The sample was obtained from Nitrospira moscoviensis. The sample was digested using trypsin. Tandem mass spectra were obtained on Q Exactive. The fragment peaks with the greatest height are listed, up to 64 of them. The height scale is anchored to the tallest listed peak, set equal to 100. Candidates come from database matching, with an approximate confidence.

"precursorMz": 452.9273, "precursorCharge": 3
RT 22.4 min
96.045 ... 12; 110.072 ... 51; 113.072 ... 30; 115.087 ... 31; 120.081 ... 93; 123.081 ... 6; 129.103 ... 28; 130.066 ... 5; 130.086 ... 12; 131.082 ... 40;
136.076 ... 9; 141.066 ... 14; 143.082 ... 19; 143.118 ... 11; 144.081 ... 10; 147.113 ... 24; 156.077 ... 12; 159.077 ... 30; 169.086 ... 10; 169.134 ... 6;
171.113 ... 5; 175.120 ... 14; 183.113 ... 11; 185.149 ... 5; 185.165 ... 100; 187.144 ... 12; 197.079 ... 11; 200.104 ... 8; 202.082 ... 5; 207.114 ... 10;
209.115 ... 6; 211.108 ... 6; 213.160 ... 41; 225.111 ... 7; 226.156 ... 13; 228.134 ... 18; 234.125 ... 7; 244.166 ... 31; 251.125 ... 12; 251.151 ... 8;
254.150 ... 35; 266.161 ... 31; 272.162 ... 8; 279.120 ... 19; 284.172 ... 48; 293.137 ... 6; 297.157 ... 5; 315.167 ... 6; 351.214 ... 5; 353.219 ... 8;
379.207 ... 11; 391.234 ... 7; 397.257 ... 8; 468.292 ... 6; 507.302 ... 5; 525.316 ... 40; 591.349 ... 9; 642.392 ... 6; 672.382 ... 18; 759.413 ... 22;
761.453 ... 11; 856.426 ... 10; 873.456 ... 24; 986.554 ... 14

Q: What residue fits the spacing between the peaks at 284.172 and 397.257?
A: The residue matching the gap of 113.085 is leucine or isoleucine (L/I), residue mass 113.084.

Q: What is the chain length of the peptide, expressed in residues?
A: Number of residues: 13.

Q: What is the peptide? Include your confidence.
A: GTLVLNSFGAIHK - 0.99

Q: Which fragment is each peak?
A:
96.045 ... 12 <?>; 110.072 ... 51 <imm(H)>; 113.072 ... 30 <?>; 115.087 ... 31 <?>; 120.081 ... 93 <imm(F)>; 123.081 ... 6 <?>; 129.103 ... 28 <y1-18>; 130.066 ... 5 <?>; 130.086 ... 12 <y1-17>; 131.082 ... 40 <a2>;
136.076 ... 9 <?>; 141.066 ... 14 <b2-18>; 143.082 ... 19 <?>; 143.118 ... 11 <?>; 144.081 ... 10 <?>; 147.113 ... 24 <y1>; 156.077 ... 12 <?>; 159.077 ... 30 <b2>; 169.086 ... 10 <?>; 169.134 ... 6 <?>;
171.113 ... 5 <?>; 175.120 ... 14 <?>; 183.113 ... 11 <?>; 185.149 ... 5 <?>; 185.165 ... 100 <internal-LV-28>; 187.144 ... 12 <?>; 197.079 ... 11 <?>; 200.104 ... 8 <?>; 202.082 ... 5 <internal-NS>; 207.114 ... 10 <?>;
209.115 ... 6 <?>; 211.108 ... 6 <?>; 213.160 ... 41 <internal-LV>; 225.111 ... 7 <?>; 226.156 ... 13 <?>; 228.134 ... 18 <internal-LN>; 234.125 ... 7 <?>; 244.166 ... 31 <a3>; 251.125 ... 12 <?>; 251.151 ... 8 <internal-IH>;
254.150 ... 35 <b3-18>; 266.161 ... 31 <y2-18>; 272.162 ... 8 <b3>; 279.120 ... 19 <?>; 284.172 ... 48 <y2>; 293.137 ... 6 <?>; 297.157 ... 5 <internal-LNS-18>; 315.167 ... 6 <internal-LNS>; 351.214 ... 5 <?>; 353.219 ... 8 <b4-18>;
379.207 ... 11 <internal-GAIH>; 391.234 ... 7 <?>; 397.257 ... 8 <y3>; 468.292 ... 6 <y4>; 507.302 ... 5 <?>; 525.316 ... 40 <y5>; 591.349 ... 9 <?>; 642.392 ... 6 <?>; 672.382 ... 18 <y6>; 759.413 ... 22 <y7>;
761.453 ... 11 <?>; 856.426 ... 10 <y8-17>; 873.456 ... 24 <y8>; 986.554 ... 14 <y9>
Likely also present: AAGLSLFPK/2 at m/z 452.27, with 143.08 (b2); 200.10 (b3); 391.23 (y3); 591.35 (y5); 761.45 (y7)